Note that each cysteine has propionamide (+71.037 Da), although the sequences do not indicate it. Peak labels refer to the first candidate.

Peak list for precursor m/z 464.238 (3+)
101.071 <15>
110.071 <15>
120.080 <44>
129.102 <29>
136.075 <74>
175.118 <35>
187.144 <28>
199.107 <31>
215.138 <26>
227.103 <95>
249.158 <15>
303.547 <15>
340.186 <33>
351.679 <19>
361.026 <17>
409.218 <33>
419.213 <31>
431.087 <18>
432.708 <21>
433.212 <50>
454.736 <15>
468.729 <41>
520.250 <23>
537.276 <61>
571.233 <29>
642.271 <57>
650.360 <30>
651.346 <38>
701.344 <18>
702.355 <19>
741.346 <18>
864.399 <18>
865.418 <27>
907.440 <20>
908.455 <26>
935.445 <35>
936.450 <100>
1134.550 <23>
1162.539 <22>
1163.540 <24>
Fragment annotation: 175.118 = y1 +R, 409.218 = y3 +YA, 537.276 = y4 +Q, 650.360 = y5 +L, 571.233 = b6, 642.271 = b7 +A, 741.346 = b8 +V, 520.250 = y4-NH3, 101.071 = Imm-Q, 136.075 = Imm-Y
Peptide: DPSEAAAVLQYAR
Certainty: secure
PTMs: none
Formula: C60H95N17O21
Monoisotopic mass: 1389.6888 Da
Cleavages seen: 6 of 12
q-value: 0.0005
Protein match: Arginyl-tRNA--protein transferase 1 (ATE1, A0AAA9SIF0)
Location: 534-546
Neutral mass: 1389.692 Da

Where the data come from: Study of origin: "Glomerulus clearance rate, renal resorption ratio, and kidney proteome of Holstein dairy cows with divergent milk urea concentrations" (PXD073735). The biological source of the sample is Bos taurus. Digestion of the proteins employed trypsin. Mass spectrometer used: Q Exactive HF.